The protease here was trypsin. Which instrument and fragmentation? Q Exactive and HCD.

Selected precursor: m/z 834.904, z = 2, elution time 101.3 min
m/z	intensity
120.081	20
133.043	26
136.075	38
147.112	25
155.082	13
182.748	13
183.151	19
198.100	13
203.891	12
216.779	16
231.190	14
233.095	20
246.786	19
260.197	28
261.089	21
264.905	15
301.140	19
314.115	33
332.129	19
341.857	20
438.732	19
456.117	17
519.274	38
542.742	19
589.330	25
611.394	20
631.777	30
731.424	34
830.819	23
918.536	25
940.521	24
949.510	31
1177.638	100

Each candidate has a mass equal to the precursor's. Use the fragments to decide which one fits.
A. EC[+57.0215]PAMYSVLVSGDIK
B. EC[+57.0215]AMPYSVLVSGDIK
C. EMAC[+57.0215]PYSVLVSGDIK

Candidate C. b and y ions matched: 4 for A, 6 for B and 8 for C.

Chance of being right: 99%
Identified fragments:
* 1177.638 = y11
* 519.274 = y5
* 136.075 = immonium Y
* 731.424 = y7
* 314.115 = b3-H2O
* 260.197 = y2
* 133.043 = immonium C(cam)
* 589.330 = y11++
* 147.112 = y1
* 261.089 = b2
* 233.095 = a2
* 332.129 = b3